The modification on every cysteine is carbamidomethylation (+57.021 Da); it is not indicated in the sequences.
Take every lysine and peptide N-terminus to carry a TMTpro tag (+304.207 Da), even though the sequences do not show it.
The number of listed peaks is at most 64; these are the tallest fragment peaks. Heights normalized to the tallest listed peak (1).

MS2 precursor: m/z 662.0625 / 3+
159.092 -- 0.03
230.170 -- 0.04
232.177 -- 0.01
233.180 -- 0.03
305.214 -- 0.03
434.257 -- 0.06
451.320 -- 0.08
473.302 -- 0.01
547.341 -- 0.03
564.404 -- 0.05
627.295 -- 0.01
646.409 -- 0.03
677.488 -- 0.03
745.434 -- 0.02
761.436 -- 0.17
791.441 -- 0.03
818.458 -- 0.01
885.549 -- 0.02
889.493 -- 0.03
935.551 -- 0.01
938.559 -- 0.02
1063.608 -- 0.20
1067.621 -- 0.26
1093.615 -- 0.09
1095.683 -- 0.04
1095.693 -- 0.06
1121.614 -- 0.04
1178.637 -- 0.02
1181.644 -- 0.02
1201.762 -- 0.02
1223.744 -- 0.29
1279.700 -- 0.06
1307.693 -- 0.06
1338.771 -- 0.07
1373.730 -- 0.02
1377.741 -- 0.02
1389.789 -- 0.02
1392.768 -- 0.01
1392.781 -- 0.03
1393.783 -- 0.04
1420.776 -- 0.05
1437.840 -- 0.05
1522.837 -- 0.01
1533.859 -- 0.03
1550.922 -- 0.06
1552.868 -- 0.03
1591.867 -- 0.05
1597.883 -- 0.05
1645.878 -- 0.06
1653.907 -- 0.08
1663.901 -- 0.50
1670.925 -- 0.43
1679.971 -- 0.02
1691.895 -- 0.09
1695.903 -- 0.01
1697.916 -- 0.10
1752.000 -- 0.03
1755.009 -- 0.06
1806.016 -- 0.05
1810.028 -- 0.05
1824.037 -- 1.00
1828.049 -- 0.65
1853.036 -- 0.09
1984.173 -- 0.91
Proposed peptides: not identified
Precursor neutral mass: 1983.166 Da

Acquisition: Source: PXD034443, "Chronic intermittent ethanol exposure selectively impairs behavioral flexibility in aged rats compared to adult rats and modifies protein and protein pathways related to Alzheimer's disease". The sample was taken from Rattus norvegicus. Experimental condition: material: hippocampus; time: aged (70 weeks old at start); tmt mix: ethanol gavage and water gavage rats; fraction: 11. Digestion: trypsin. Spectra were acquired on Q Exactive HF.